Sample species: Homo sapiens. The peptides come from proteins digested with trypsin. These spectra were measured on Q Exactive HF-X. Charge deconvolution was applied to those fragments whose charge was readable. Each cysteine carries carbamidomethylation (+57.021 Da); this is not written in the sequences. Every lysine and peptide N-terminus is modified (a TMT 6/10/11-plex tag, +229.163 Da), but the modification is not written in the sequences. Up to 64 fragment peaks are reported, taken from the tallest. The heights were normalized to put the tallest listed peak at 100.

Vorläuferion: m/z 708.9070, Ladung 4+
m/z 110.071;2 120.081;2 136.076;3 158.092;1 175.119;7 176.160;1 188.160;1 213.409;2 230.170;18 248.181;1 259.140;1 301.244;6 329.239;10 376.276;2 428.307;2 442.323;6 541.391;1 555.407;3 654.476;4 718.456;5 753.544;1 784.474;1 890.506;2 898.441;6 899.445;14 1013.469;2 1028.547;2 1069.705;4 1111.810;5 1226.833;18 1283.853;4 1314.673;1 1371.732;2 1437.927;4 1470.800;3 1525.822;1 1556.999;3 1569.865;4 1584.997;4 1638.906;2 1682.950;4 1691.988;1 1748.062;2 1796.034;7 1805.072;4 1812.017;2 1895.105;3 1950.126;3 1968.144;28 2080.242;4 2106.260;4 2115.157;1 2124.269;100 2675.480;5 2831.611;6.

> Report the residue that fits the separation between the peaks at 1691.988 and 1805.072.
The gap comes to 113.084. The residue that fits is leucine or isoleucine (L/I), residue mass 113.084.

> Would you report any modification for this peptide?
No, none.

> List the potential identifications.
VVLQDEDITTKIEGDWKR
Assignment confidence: 0.99
Could also be: nothing close

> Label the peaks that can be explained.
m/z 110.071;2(unknown) 120.081;2(unknown) 136.076;3(unknown) 158.092;1(y1-NH3) 175.119;7(y1) 176.160;1(unknown) 188.160;1(unknown) 213.409;2(unknown) 230.170;18(tag ion) 248.181;1(unknown) 259.140;1(unknown) 301.244;6(a1) 329.239;10(b1) 376.276;2(unknown) 428.307;2(b2) 442.323;6(unknown) 541.391;1(b3) 555.407;3(unknown) 654.476;4(unknown) 718.456;5(y3) 753.544;1(unknown) 784.474;1(b5) 890.506;2(y5) 898.441;6(unknown) 899.445;14(unknown) 1013.469;2(unknown) 1028.547;2(b7) 1069.705;4(unknown) 1111.810;5(unknown) 1226.833;18(unknown) 1283.853;4(unknown) 1314.673;1(unknown) 1371.732;2(unknown) 1437.927;4(unknown) 1470.800;3(unknown) 1525.822;1(unknown) 1556.999;3(unknown) 1569.865;4(unknown) 1584.997;4(unknown) 1638.906;2(unknown) 1682.950;4(unknown) 1691.988;1(y10) 1748.062;2(unknown) 1796.034;7(unknown) 1805.072;4(y11) 1812.017;2(unknown) 1895.105;3(unknown) 1950.126;3(unknown) 1968.144;28(unknown) 2080.242;4(unknown) 2106.260;4(unknown) 2115.157;1(b15) 2124.269;100(unknown) 2675.480;5(unknown) 2831.611;6(unknown).

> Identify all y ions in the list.
y1, y3, y5, y10 and y11.

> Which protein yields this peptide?
Plexin-A2 (PLXNA2, O75051), residues 1563 to 1580.